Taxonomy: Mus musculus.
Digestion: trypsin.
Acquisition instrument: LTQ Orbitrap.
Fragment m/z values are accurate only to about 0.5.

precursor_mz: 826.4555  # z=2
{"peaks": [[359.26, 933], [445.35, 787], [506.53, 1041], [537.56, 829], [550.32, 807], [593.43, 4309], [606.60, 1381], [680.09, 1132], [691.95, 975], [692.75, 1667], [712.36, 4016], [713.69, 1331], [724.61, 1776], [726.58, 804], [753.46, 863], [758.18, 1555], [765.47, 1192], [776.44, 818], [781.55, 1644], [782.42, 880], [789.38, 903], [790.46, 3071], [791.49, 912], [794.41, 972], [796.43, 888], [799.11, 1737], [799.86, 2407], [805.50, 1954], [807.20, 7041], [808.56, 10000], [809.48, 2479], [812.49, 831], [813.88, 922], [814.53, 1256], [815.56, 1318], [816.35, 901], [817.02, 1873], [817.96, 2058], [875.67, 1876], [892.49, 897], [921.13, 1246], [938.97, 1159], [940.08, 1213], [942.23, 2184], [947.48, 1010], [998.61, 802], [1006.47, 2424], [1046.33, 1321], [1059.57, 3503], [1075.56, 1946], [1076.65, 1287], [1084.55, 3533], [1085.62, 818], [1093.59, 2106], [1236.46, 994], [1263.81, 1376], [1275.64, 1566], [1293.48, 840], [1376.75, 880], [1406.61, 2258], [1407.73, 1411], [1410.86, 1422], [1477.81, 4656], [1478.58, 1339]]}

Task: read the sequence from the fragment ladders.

In neutral form, the 2+ precursor at m/z 826.4555 has a mass of 1650.896 Da.

Reading the y ions from the C-terminus, with water plus a proton (19.018) as the start:
y(n) 359.26: +340.24 = an unread stretch
y(n) 506.53: +147.27 = a gap consistent with F, or M(+15.99)
y(n) 593.43: +86.90 = S
y(n) 805.50: +212.07 = possibly D + P, or L/I + V (order not shown)
y(n) 892.49: +86.99 = S
y(n) 1006.47: +113.98 = a gap consistent with N, or G + G
y(n) 1093.59: +87.12 = S
y(n) 1263.81: +170.22 = possibly A + V, or G + L/I (order not shown)
y(n) 1376.75: +112.94 = L/I
Step from the last y ion to MH+: 275.15 = possibly C(+57.02) + D, or F + K/Q, or K/Q + M(+15.99) (order not shown)

b ladder, read from the N-terminal end, beginning with a proton (1.007):
b(n) 1059.57: +1058.56 = an unread stretch
b(n) 1406.61: +347.04 = an unread stretch
b(n) 1477.81: +71.20 = A
(MH+ - H2O) less the final b ion: 156.08 = R

Between the cleavages of b 1406.61 and y 359.26, by the precursor mass: 112.96 = L/I

These steps get as far as [275.15]L[170.22]S[113.98]S[212.07]S[147.27]LAR, leaving the gaps open. I and L are not distinguished.

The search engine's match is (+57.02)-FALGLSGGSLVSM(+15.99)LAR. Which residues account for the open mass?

(+57.02)-FA weighs 275.127, for the gap of 275.15.
GL weighs 170.106, for the gap of 170.22.
GG weighs 114.043, for the gap of 113.98.
LV weighs 212.152, for the gap of 212.07.
M(+15.99) weighs 147.035, for the gap of 147.27.
The whole peptide comes to 1650.876 Da, against 1650.896 measured.

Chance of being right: 0.90
Fragment ions: 359.26: y3+ +LAR | 506.53: y4+ +M(+15.99) | 593.43: y5+ +S | 805.50: y7+ +LV | 892.49: y8+ +S | 1006.47: y10+ +GG | 1093.59: y11+ +S | 1263.81: y13+ +GL | 1376.75: y14+ +L | 724.61: y15++ +A | 1059.57: b11+ | 1406.61: b14+ +SM(+15.99)L | 1477.81: b15+ +A | 1075.56: y11-H2O+ | 1275.64: b13-H2O+ | 1076.65: y11-H2O+ isotope | 1407.73: b14+ isotope